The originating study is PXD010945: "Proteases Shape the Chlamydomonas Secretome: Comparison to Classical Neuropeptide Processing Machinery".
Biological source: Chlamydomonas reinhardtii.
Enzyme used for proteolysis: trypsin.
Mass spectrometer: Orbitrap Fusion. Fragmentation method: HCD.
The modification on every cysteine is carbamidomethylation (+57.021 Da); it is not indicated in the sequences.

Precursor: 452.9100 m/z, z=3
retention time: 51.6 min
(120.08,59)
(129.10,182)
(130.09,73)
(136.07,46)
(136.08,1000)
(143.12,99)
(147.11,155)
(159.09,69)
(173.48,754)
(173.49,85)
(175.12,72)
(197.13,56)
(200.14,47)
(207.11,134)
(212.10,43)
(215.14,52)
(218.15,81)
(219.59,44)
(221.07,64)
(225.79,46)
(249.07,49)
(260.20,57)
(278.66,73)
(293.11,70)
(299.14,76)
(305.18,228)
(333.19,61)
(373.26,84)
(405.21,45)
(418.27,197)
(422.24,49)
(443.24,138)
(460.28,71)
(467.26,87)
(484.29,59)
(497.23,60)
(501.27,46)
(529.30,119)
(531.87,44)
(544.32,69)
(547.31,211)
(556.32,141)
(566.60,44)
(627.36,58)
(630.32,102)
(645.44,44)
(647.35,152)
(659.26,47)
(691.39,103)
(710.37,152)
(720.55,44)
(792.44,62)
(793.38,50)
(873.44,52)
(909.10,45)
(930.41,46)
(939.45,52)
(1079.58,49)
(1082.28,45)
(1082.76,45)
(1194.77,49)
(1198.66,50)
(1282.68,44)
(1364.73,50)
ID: KNLQYYEISAK, very high
Error: -0.3 ppm
Explained intensity: 47%
Bonds covered: 7 of 10
From protein: GTP-binding nuclear protein (CHLRE_03g191050v5, A8IRX5)
Precursor neutral mass: 1355.708 Da
What each peak is: y1 at 147.11, y2 at 218.15, y3 at 305.18, y4 at 418.27, y5 at 547.31, y6 at 710.37, y7 at 873.44, b4 at 484.29, b5 at 647.35, b7 at 939.45, y1-H2O at 129.10, y1-NH3 at 130.09, y2-H2O at 200.14, y5-H2O at 529.30, b4-NH3 at 467.26, b5-NH3 at 630.32, b6-NH3 at 793.38, int YE at 293.11, int LQY at 405.21, immonium Y at 136.08